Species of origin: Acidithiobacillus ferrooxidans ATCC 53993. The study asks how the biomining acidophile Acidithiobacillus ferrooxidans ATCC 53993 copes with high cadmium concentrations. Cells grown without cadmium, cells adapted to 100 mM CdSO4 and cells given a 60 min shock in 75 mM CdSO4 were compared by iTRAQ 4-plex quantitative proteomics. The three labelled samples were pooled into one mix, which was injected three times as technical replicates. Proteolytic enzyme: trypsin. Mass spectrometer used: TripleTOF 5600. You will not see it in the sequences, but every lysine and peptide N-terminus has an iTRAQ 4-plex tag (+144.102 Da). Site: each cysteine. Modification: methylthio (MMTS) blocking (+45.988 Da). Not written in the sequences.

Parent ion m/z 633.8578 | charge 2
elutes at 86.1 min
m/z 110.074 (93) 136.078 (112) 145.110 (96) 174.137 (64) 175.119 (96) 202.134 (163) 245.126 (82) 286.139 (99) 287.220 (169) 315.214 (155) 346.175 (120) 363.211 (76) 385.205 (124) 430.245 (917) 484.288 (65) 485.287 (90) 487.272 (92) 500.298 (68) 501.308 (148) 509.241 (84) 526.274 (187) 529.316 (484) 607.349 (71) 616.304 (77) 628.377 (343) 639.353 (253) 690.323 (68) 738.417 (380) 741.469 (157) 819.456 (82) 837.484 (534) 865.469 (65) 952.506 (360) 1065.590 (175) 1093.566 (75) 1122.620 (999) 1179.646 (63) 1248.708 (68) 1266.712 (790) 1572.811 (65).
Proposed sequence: GLDVVIYTSR
Chance of being right: 0.99
Formula: C54[13C]3H95N14[15N]O17
Calculated monoisotopic mass: 1265.7101 Da
Mass error: -7.2 ppm
Intensity explained: 59%
Source protein: Four-carbon acid sugar kinase family protein (DN052_07855, A0A2W1K403)
Taxon: Acidithiobacillus ferrooxidans
Observed mass: 1265.701 Da
Order not shown by the fragments: Y7-S9
Peak annotations:
  136.078 imm Y
  145.110 cleaved tag
  174.137 a1
  175.119 y1
  202.134 b1
  245.126 y2-17
  287.220 a2
  315.214 b2
  346.175 y3-17
  430.245 b3
  509.241 y4-17
  529.316 b4
  628.377 b5
  639.353 y5
  738.417 y6
  741.469 b6
  819.456 y7-18
  837.484 y7
  952.506 y8
  1065.590 y9